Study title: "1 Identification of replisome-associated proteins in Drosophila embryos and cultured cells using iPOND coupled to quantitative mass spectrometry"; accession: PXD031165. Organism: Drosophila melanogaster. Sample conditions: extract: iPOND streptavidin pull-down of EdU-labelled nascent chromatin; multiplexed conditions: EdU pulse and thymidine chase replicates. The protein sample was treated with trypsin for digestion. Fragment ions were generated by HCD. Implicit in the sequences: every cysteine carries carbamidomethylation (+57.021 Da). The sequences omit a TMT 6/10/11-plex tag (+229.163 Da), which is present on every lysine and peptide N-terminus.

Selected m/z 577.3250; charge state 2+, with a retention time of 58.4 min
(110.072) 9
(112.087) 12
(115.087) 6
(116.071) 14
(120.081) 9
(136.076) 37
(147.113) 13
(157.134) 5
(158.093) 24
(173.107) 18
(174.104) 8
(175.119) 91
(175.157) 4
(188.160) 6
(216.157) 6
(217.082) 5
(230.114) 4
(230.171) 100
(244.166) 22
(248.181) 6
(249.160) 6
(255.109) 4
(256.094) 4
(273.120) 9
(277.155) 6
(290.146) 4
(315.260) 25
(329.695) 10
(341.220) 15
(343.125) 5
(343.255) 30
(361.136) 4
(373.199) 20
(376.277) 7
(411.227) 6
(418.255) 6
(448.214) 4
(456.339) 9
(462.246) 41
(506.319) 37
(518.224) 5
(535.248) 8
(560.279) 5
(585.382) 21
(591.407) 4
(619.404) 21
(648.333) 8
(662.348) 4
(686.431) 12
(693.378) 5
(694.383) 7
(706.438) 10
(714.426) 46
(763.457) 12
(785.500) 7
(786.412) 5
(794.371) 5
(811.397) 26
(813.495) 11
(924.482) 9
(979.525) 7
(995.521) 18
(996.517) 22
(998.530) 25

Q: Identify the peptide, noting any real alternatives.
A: IYLSGTDR
Assignment confidence: 99%

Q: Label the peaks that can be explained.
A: 175.119 = y1, 290.146 = y2, 448.214 = y4, 535.248 = y5, 648.333 = y6, 811.397 = y7, 343.255 = b1, 506.319 = b2, 619.404 = b3, 706.438 = b4, 763.457 = b5, 979.525 = b7, 158.093 = y1-NH3, 273.120 = y2-NH3, 518.224 = y5-NH3, 794.371 = y7-NH3, 315.260 = a1, 591.407 = a3, 361.136 = internal-SGTD, 112.087 = imm. R-NH3, 136.076 = imm. Y, 230.171 = whole tag

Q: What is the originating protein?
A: Profilin (chic, P25843), residues 69 to 76.